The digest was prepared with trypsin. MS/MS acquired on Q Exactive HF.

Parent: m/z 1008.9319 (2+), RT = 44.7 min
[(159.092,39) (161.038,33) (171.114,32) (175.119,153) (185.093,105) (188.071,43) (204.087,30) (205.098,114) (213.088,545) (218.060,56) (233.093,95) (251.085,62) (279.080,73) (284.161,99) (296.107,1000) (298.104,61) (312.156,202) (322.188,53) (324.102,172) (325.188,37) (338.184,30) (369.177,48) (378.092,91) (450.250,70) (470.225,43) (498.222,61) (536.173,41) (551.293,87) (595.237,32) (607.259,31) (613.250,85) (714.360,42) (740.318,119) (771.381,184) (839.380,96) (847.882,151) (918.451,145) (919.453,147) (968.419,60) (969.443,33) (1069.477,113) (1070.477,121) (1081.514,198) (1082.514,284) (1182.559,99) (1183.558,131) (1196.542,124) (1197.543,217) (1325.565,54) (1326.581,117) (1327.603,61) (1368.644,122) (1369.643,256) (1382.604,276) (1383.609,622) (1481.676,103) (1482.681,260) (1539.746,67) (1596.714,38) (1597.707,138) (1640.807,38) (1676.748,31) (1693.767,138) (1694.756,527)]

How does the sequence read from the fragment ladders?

The precursor sits at m/z 1008.9319 with charge 2+, so the neutral mass is 2015.849 Da.

y ladder from the C-terminus, baseline water + proton = 19.018:
y1 175.119: +156.101 = R
y2 322.188: +147.069 = F
y? 450.250: +128.062 = a gap that could be Q, or A + G
y? 551.293: +101.043 = T
y? 714.360: +163.067 = Y
y? 771.381: +57.021 = G
y? 918.451: +147.070 = F
y? 1081.514: +163.063 = Y
y? 1196.542: +115.028 = D
y? 1382.604: +186.062 = a gap that could be W, or A + D, or E + G
y? 1481.676: +99.072 = V
y? 1596.714: +115.038 = D
y? 1693.767: +97.053 = P
Delta (MH+ - last y): 323.09 = a gap that could be C(+57.02) + Y

Reading, N- to C-terminus: {323.09}PDV{186.062}DYFGYT{128.062}FR (unresolved stretches are given as masses).

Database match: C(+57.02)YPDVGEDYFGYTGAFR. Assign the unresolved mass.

C(+57.02)Y accounts for the 323.09 gap (calc. 323.094).
GE accounts for the 186.062 gap (calc. 186.064).
GA accounts for the 128.062 gap (calc. 128.059).
Whole peptide: calculated 2015.836 Da, measured 2015.849.

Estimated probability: 99%
Fragment annotation: 175.119 [y_1] | 296.107 [a_2] | 312.156 [internal PDV] | 322.188 [y_2] | 324.102 [b_2] | 369.177 [internal PDVG] | 450.250 [y_4] | 498.222 [internal PDVGE] | 551.293 [y_5] | 613.250 [internal PDVGED] | 714.360 [y_6] | 771.381 [y_7] | 918.451 [y_8] | 919.453 [y_8 M+1] | 1081.514 [y_9] | 1196.542 [y_10] | 1382.604 [y_12] | 1481.676 [y_13] | 1596.714 [y_14] | 1693.767 [y_15]